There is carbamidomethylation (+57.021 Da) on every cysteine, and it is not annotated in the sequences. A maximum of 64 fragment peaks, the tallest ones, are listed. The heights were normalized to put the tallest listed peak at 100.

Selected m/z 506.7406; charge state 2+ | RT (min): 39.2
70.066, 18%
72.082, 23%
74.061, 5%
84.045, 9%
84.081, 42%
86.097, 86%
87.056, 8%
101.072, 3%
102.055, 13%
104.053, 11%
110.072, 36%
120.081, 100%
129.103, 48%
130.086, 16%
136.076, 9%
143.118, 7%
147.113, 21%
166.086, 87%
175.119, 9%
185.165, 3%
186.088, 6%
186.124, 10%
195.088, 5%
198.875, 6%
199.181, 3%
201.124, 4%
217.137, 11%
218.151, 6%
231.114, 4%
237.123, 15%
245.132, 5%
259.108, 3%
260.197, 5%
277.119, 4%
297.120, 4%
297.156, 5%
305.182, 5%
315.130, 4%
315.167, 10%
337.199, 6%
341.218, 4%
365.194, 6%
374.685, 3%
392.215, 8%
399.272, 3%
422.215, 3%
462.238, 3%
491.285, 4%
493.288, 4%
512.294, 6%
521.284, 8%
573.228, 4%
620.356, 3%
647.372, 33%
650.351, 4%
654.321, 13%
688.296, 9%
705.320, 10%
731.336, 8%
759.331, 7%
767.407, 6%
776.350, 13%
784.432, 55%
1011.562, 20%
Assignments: imm. E-H2O at 84.045, imm. K-NH3 at 84.081, imm. N at 87.056, imm. E at 102.055, imm. F at 120.081, y1 at 166.086, b2 at 186.124, y2 at 237.123, internal ENA-H2O at 297.120, b3-H2O at 297.156, internal ENA at 315.130, b3 at 315.167, b4 at 462.238, b6-NH3 at 688.296, b6 at 705.320, b7-NH3 at 759.331, b7 at 776.350
Candidate sequences:
1. GKEFENAAF | 0.99
Modifications: none; Formula: C46H65N11O15; Error: +0.5 ppm; Share of listed intensity explained: 38%; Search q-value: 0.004; Neutral mass: 1011.467 Da

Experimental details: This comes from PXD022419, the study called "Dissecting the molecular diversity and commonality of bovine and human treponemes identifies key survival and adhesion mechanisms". Sample details: organism: Treponema phagedenis; material: cell pellet. Cleaved with trypsin. The peptides were measured on Q Exactive.